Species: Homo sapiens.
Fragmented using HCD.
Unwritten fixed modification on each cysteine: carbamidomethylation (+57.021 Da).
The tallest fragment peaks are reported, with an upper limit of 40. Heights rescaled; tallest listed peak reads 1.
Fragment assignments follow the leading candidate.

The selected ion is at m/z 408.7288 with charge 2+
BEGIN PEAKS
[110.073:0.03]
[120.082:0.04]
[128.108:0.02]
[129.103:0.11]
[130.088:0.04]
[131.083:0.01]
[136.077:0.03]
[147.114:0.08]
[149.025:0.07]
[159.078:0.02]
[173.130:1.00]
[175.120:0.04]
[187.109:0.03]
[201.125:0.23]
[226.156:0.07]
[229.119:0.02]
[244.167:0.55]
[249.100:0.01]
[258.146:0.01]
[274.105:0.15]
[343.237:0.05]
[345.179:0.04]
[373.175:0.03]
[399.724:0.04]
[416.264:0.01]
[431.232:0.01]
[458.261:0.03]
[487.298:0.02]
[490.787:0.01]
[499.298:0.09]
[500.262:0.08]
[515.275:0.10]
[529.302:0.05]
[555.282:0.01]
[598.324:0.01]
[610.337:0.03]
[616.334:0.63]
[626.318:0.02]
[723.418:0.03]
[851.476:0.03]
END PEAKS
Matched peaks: 147.114 [y1], 244.167 [y2], 343.237 [y3], 458.261 [y4], 529.302 [y5], 616.334 [y6], 201.125 [b2], 129.103 [y1-H2O], 130.088 [y1-NH3], 226.156 [y2-H2O], 598.324 [y6-H2O], 555.282 [b6-H2O], 173.130 [a2], 399.724 [precursor-H2O^2], 131.083 [int. SA-CO], 159.078 [int. SA], 274.105 [int. SAD], 373.175 [int. SADV]
Best candidate: SLSADVPK
Posterior probability: 99%
PTMs: none
Chemical formula: C35H61N9O13
Mass error: +5.1 ppm
From protein: Ethanolamine kinase 2 (ETNK2, Q9NVF9)
Measured neutral mass: 815.443 Da